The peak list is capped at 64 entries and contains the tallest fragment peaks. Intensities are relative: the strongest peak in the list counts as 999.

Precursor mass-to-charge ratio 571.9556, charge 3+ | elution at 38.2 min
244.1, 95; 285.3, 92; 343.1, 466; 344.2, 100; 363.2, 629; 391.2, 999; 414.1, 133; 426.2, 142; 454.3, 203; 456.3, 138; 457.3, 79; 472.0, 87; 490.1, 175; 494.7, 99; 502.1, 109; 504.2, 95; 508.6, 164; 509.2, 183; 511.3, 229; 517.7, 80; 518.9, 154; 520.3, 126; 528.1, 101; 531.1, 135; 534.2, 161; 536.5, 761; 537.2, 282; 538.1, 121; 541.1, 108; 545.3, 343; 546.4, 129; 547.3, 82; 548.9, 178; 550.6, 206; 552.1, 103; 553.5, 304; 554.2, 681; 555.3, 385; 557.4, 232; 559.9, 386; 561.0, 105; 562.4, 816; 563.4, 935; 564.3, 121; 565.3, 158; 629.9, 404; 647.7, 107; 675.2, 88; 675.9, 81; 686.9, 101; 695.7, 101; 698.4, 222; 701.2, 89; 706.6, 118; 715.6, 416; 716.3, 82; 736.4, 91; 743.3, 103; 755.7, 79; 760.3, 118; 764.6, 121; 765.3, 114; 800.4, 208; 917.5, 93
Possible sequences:
* GGAVEKDDDEEIIPVK | confident
Mods: none; Formula: C73H120N18O29; Matched intensity: 17%; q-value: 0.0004
Fragment ions:
244.1, 95 "unassigned"; 285.3, 92 "b(4) or y(5)++"; 343.1, 466 "y(3)"; 344.2, 100 "unassigned"; 363.2, 629 "unassigned"; 391.2, 999 "unassigned"; 414.1, 133 "b(5)"; 426.2, 142 "unassigned"; 454.3, 203 "unassigned"; 456.3, 138 "y(4)"; 457.3, 79 "unassigned"; 472.0, 87 "y(8)++"; 490.1, 175 "unassigned"; 494.7, 99 "unassigned"; 502.1, 109 "unassigned"; 504.2, 95 "unassigned"; 508.6, 164 "unassigned"; 509.2, 183 "unassigned"; 511.3, 229 "unassigned"; 517.7, 80 "unassigned"; 518.9, 154 "unassigned"; 520.3, 126 "unassigned"; 528.1, 101 "unassigned"; 531.1, 135 "unassigned"; 534.2, 161 "unassigned"; 536.5, 761 "unassigned"; 537.2, 282 "unassigned"; 538.1, 121 "unassigned"; 541.1, 108 "unassigned"; 545.3, 343 "unassigned"; 546.4, 129 "unassigned"; 547.3, 82 "unassigned"; 548.9, 178 "unassigned"; 550.6, 206 "unassigned"; 552.1, 103 "unassigned"; 553.5, 304 "unassigned"; 554.2, 681 "unassigned"; 555.3, 385 "unassigned"; 557.4, 232 "unassigned"; 559.9, 386 "unassigned"; 561.0, 105 "unassigned"; 562.4, 816 "unassigned"; 563.4, 935 "unassigned"; 564.3, 121 "unassigned"; 565.3, 158 "unassigned"; 629.9, 404 "b(12)++"; 647.7, 107 "unassigned"; 675.2, 88 "unassigned"; 675.9, 81 "unassigned"; 686.9, 101 "unassigned"; 695.7, 101 "unassigned"; 698.4, 222 "y(6)"; 701.2, 89 "unassigned"; 706.6, 118 "unassigned"; 715.6, 416 "y(12)++"; 716.3, 82 "unassigned"; 736.4, 91 "unassigned"; 743.3, 103 "unassigned"; 755.7, 79 "y(13)-H2O++"; 760.3, 118 "unassigned"; 764.6, 121 "unassigned"; 765.3, 114 "y(13)++"; 800.4, 208 "y(14)++"; 917.5, 93 "unassigned"

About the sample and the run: The proteins underwent trypsin digestion. Frag. method: CID. Low-resolution MS/MS; allow 0.5 m/z on fragment masses.